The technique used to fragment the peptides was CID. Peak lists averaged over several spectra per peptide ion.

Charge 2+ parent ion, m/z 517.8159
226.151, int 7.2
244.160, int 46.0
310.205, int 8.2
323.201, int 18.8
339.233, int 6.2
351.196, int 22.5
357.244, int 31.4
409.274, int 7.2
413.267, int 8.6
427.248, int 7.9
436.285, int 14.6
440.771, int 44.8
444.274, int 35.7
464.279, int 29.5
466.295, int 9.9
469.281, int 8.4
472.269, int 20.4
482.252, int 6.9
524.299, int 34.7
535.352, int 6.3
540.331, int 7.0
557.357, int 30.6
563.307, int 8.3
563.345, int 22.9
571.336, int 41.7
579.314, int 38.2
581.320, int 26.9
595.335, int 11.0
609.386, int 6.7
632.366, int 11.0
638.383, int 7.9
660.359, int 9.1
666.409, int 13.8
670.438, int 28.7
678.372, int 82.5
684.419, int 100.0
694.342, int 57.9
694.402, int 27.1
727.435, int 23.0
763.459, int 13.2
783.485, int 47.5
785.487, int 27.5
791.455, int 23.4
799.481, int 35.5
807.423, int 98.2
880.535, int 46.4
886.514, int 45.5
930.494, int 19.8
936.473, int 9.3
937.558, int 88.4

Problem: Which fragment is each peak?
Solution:
mz,ion
684.419,y6
937.558,y9
678.372,b7
783.485,y7
880.535,y8
244.160,y2
440.771,y8++
571.336,y5
524.299,int(PVLVD)
357.244,y3
464.279,b5
791.455,b8
563.345,b6
351.196,b4
472.269,y4
323.201,a4
436.285,a5
666.409,y6-H2O
763.459,a8
660.359,b7-H2O
469.281,y9++
310.205,int(PVL)
427.248,int(VLVD)
409.274,int(PVLV)
226.151,y2-H2O
535.352,a6
339.233,y3-H2O

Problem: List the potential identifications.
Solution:
1. PGPVLVDIPK (prob. 0.99)

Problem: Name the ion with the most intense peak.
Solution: Ion: y6. m/z: 684.419. Corresponds to the last 6 residues (LVDIPK), charge 1+.

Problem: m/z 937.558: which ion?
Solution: At m/z 937.558 the ion is y9, which denotes the last 9 residues (GPVLVDIPK), charge 1+.

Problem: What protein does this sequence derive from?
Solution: Acetolactate synthase 1, chloroplastic (ALS1, Q41768), residues 215 to 224 (other genes whose proteins hold it: 1).